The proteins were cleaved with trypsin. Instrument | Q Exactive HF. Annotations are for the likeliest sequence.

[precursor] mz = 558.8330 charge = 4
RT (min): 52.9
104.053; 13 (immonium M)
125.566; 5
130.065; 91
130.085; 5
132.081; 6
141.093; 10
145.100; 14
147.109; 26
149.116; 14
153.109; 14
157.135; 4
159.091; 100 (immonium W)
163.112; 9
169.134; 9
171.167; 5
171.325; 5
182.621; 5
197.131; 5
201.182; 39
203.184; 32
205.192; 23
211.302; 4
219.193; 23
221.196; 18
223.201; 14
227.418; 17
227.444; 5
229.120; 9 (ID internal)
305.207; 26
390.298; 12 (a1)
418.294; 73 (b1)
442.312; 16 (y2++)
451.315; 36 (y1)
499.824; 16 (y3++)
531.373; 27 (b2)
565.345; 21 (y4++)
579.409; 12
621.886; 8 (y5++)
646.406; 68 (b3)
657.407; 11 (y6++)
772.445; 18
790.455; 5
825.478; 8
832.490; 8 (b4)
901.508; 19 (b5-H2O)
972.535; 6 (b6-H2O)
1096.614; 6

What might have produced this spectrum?
  [+304.2054]-LIDWSALMDK[+304.2054]K[+304.2054] | very strong, 99%